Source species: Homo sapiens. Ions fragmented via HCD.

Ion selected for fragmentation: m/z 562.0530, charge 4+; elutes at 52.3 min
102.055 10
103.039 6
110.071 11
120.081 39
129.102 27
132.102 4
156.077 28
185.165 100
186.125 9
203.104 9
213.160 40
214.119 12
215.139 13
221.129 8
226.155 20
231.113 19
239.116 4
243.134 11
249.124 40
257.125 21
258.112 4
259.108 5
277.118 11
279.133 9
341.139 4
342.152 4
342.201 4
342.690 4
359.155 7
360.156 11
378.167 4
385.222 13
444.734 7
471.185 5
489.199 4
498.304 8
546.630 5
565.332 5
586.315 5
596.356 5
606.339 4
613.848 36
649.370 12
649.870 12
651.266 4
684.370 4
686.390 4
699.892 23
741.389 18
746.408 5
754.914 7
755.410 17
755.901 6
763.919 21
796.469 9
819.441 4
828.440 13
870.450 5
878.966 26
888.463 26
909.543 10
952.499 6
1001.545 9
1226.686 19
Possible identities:
- VIEFTEQTAPKIFGGEIKTH 99%
Elemental formula: C103H161N25O31 | Error: +1.7 ppm | Intensity explained: 83% | Bonds covered: 17 of 19 | Protein: Protein disulfide-isomerase (P4HB, P07237) | Species: Homo sapiens | Residues the ladder does not order: V1-I2, G15-E16
Interpreted peaks: immonium E (102.06), immonium H (110.07), immonium F (120.08), y1 (156.08), a2 (185.17), b2 (213.16), IE-CO internal (215.14), FT-CO internal (221.13), PK internal (226.16), FT-H2O internal (231.11), y2-H2O (239.12), IE internal (243.13), FT internal (249.12), y2 (257.13), EF-H2O internal (259.11), EF internal (277.12), b3 (342.20), y6++ (342.69), TEQ internal (359.16), EFT-H2O internal (360.16), EFT internal (378.17), y3 (385.22), y8++ (444.73), y4 (498.30), y10++ (565.33), y16+++ (586.32), y11++ (613.85), y12++ (649.37), y12++ iso1 (649.87), y6 (684.37), y13++ (699.89), y7 (741.39), y14-H2O++ (754.91), y14-NH3++ (755.41), y14++ (763.92), y15-H2O++ (819.44), y15++ (828.44), y8-H2O (870.45), y16++ (878.97), y8 (888.46), y17++ (952.50), y9 (1001.55), y11 (1226.69)